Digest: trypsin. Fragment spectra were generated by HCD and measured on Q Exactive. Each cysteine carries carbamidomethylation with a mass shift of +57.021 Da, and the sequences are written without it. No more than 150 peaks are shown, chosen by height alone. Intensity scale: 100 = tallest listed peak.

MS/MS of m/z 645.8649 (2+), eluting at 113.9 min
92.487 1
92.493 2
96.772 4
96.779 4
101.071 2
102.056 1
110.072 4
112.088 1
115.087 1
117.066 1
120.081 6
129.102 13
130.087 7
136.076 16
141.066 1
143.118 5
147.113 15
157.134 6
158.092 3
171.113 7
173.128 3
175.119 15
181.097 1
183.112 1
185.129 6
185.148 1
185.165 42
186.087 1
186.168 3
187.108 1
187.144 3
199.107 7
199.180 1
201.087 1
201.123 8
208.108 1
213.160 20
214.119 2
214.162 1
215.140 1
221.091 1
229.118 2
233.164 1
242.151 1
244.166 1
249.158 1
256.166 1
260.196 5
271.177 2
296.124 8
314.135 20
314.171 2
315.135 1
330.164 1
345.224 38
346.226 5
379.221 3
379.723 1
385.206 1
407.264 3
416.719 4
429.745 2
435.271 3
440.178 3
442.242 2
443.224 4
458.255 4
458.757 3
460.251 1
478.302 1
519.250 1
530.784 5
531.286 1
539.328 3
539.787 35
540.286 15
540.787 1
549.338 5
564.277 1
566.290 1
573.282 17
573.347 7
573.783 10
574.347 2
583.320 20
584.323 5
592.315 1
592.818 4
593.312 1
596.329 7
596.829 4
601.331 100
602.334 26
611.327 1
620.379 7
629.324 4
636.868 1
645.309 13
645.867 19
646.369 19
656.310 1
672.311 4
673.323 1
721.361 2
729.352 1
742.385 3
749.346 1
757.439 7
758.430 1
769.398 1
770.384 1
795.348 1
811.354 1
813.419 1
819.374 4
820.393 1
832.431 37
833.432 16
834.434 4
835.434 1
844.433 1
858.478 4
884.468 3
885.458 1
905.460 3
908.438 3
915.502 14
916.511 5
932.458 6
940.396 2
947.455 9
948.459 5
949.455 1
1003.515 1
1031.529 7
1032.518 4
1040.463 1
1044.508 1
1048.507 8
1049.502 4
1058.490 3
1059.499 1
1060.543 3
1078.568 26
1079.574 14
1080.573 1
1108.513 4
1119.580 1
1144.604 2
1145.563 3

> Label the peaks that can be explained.
y1 147.113, y2 260.196, y3 407.264, y4 478.302, y5 549.338, y6 620.379, y7 757.439, y7^2+ 379.221, y8 858.478, y8^2+ 429.745, y9 915.502, y9^2+ 458.255, y10 1078.568, y10^2+ 539.787, y11^2+ 596.329, b2 213.160, b7 742.385, b8 813.419, b9 884.468, b10 1031.529, b11 1144.604, y1-H2O 129.102, y1-NH3 130.087, y10-H2O^2+ 530.784, a2 185.165, precursor^2+ 645.867, internal-AAA 214.119, imm(H) 110.072, imm(F) 120.081, imm(Y) 136.076, a2 iso1 186.168, b2 iso1 214.162, y7^2+ iso1 379.723, y9^2+ iso1 458.757, y10-H2O^2+ iso1 531.286, y10^2+ iso1 540.286, y10^2+ iso2 540.787, y11^2+ iso1 596.829, precursor^2+ iso1 646.369, y9 iso1 916.511, y10 iso1 1079.574, y10 iso2 1080.573

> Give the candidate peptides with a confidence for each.
VIYGTHAAAFLK
Probability: 0.99
Likely co-fragmented peptide: ALAELESDGLM(+15.99)K [z=2] - b2 185.129, b3 256.166, b4 385.206, y8 908.438, y10 1108.513